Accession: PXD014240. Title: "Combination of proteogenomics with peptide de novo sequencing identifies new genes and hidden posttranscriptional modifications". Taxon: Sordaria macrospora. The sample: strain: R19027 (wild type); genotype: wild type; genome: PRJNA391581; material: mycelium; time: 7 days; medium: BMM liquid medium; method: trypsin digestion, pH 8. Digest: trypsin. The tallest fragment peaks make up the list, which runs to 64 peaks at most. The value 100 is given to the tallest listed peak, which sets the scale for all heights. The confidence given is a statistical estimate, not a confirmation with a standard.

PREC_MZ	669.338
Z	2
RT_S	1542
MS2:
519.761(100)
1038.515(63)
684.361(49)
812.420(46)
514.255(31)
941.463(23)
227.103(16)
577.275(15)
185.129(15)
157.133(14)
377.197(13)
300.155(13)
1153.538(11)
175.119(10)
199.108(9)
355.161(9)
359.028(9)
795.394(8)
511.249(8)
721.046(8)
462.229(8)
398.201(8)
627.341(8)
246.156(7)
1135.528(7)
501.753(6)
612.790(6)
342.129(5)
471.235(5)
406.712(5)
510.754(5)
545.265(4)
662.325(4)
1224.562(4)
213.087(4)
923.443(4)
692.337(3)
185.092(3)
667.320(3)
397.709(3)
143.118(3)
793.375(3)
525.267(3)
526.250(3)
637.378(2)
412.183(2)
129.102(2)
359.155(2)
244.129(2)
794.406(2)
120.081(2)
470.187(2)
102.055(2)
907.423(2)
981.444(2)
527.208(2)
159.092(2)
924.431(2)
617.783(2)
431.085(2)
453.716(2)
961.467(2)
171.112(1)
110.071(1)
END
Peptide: LADPEQGIHMAR, probability 0.99
Chemical formula: C56H92N18O18S; Monoisotopic mass: 1336.6558 Da; Explained intensity: 89%; Protein: Trehalose-6-phosphate phosphatase (SMACR_07606, A0A8S9A197); Residues: 845-856; Order not fixed by the main ion series: none
Identified fragments: y1 175.119, y2 246.156, y3 377.197, y4 514.255, y5 627.341, y6 684.361, y7 812.420, y7²⁺ 406.712, y8 941.463, y8²⁺ 471.235, y9 1038.515, y9²⁺ 519.761, y10 1153.538, y10²⁺ 577.275, y11²⁺ 612.790, b2 185.129, b3 300.155, b5 526.250, b9 961.467, y7-NH3 795.394, y7-NH3²⁺ 398.201, y8-H2O 923.443, y8-NH3 924.431, y8-H2O²⁺ 462.229, y9-H2O²⁺ 510.754, y9-NH3²⁺ 511.249, y10-H2O 1135.528, a2 157.133, int(GI-CO) 143.118, int(GI) 171.112, int(DP-CO) 185.092, int(PE-CO) 199.108, int(DP) 213.087, int(PE) 227.103, int(DPE) 342.129, int(PEQ) 355.161, int(PEQG) 412.183, int(DPEQ) 470.187, int(PEQGI) 525.267, int(PEQGIH) 662.325, Imm-E 102.055, Imm-H 110.071